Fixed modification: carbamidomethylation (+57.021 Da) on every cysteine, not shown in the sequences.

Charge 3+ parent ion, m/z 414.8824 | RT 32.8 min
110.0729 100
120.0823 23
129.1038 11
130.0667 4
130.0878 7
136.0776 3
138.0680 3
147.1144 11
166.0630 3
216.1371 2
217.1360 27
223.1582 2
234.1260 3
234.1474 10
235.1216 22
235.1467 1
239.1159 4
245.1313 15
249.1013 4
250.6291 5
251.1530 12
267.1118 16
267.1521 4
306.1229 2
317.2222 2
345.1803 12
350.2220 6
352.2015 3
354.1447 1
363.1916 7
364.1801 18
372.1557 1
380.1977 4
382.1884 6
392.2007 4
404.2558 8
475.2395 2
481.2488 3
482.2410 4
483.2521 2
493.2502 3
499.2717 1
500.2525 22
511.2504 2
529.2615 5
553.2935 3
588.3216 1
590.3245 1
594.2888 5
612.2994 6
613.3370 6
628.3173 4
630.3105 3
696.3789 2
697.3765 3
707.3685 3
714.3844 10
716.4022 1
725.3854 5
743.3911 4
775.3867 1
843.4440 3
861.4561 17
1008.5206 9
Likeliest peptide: HPFFTLHESK (99%)
Modifications: none; Chemical formula: C59H83N15O15; Calculated monoisotopic mass: 1241.6193 Da; Mass error: +4.9 ppm; Backbone bonds with an ion: 9 of 9; Species: Homo sapiens; Measured neutral mass: 1241.625 Da; Order not shown by the fragments: none
Assignments:
110.0729 100 immonium H
120.0823 23 immonium F
129.1038 11 y1-H2O+
130.0667 4 ?
130.0878 7 y1-NH3+
136.0776 3 ?
138.0680 3 ?
147.1144 11 y1+
166.0630 3 ?
216.1371 2 y2-H2O+
217.1360 27 internal-PF-CO
223.1582 2 internal-LH-CO
234.1260 3 ?
234.1474 10 y2+
235.1216 22 b2+
235.1467 1 ?
239.1159 4 internal-HE-CO
245.1313 15 internal-PF
249.1013 4 internal-HE-H2O
250.6291 5 y4++
251.1530 12 internal-LH
267.1118 16 internal-HE
267.1521 4 ?
306.1229 2 ?
317.2222 2 ?
345.1803 12 y3-H2O+
350.2220 6 ?
352.2015 3 internal-TLH
354.1447 1 internal-HES
363.1916 7 y3+
364.1801 18 b3-H2O+
372.1557 1 ?
380.1977 4 internal-LHE
382.1884 6 b3+
392.2007 4 internal-PFF
404.2558 8 ?
475.2395 2 ?
481.2488 3 internal-TLHE
482.2410 4 y4-H2O+
483.2521 2 ?
493.2502 3 internal-PFFT
499.2717 1 internal-FTLH
500.2525 22 y4+
511.2504 2 b4-H2O+
529.2615 5 b4+
553.2935 3 y9++
588.3216 1 ?
590.3245 1 ?
594.2888 5 ?
612.2994 6 b5-H2O+
613.3370 6 y5+
628.3173 4 ?
630.3105 3 b5+
696.3789 2 y6-H2O+
697.3765 3 ?
707.3685 3 ?
714.3844 10 y6+
716.4022 1 ?
725.3854 5 b6-H2O+
743.3911 4 b6+
775.3867 1 ?
843.4440 3 y7-H2O+
861.4561 17 y7+
1008.5206 9 y8+

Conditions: The sample derives from Homo sapiens. Fragment ions were generated by HCD.